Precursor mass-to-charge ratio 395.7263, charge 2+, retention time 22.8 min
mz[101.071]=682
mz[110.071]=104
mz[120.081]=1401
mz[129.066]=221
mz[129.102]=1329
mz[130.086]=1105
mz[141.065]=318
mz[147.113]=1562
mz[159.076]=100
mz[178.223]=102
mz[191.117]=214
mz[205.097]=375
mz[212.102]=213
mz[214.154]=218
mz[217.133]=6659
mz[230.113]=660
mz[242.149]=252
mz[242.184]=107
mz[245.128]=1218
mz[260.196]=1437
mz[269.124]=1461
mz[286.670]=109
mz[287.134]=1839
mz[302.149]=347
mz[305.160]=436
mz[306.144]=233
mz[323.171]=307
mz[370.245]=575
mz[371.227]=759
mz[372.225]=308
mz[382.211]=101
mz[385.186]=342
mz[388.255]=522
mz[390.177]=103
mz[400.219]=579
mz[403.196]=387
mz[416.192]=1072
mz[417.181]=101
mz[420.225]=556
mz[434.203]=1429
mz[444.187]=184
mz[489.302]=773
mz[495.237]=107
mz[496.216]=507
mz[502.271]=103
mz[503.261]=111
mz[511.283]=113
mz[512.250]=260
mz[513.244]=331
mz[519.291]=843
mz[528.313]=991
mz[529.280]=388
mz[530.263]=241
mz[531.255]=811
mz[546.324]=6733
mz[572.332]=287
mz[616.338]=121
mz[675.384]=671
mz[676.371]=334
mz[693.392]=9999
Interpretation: PFGTQIK (confidence 99%)
Formula: C37H59N9O10
Theoretical neutral mass: 789.4385 Da
Precursor error: -0.6 ppm
Backbone bonds with an ion: 6 of 6
Measured neutral mass: 789.438 Da
Cleavage: one end was not made by the enzyme
Stretches of unproven order: none
Fragment annotation:
mz[101.071]=682 <immonium Q>
mz[110.071]=104 <unknown>
mz[120.081]=1401 <immonium F>
mz[129.066]=221 <unknown>
mz[129.102]=1329 <y1-H2O>
mz[130.086]=1105 <y1-NH3>
mz[141.065]=318 <int(GT-H2O)>
mz[147.113]=1562 <y1>
mz[159.076]=100 <int(GT)>
mz[178.223]=102 <unknown>
mz[191.117]=214 <unknown>
mz[205.097]=375 <int(FG)>
mz[212.102]=213 <int(TQ-H2O)>
mz[214.154]=218 <int(QI-CO)>
mz[217.133]=6659 <a2>
mz[230.113]=660 <int(TQ)>
mz[242.149]=252 <int(QI)>
mz[242.184]=107 <y2-H2O>
mz[245.128]=1218 <b2>
mz[260.196]=1437 <y2>
mz[269.124]=1461 <int(GTQ-H2O)>
mz[286.670]=109 <unknown>
mz[287.134]=1839 <int(GTQ)>
mz[302.149]=347 <b3>
mz[305.160]=436 <unknown>
mz[306.144]=233 <int(FGT)>
mz[323.171]=307 <unknown>
mz[370.245]=575 <y3-H2O>
mz[371.227]=759 <y3-NH3>
mz[372.225]=308 <y3-NH3 isotope>
mz[382.211]=101 <unknown>
mz[385.186]=342 <b4-H2O>
mz[388.255]=522 <y3>
mz[390.177]=103 <unknown>
mz[400.219]=579 <int(GTQI)>
mz[403.196]=387 <b4>
mz[416.192]=1072 <unknown>
mz[417.181]=101 <unknown>
mz[420.225]=556 <unknown>
mz[434.203]=1429 <int(FGTQ)>
mz[444.187]=184 <unknown>
mz[489.302]=773 <y4>
mz[495.237]=107 <unknown>
mz[496.216]=507 <unknown>
mz[502.271]=103 <unknown>
mz[503.261]=111 <a5>
mz[511.283]=113 <unknown>
mz[512.250]=260 <unknown>
mz[513.244]=331 <b5-H2O>
mz[519.291]=843 <unknown>
mz[528.313]=991 <y5-H2O>
mz[529.280]=388 <unknown>
mz[530.263]=241 <unknown>
mz[531.255]=811 <b5>
mz[546.324]=6733 <y5>
mz[572.332]=287 <unknown>
mz[616.338]=121 <unknown>
mz[675.384]=671 <y6-H2O>
mz[676.371]=334 <y6-NH3>
mz[693.392]=9999 <y6>

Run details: Recorded for this sample: run type: standard; material: synthetic tryptic peptide pool. MS instrument: Orbitrap Fusion ETD | fragmentation: HCD. Source: synthetic peptides.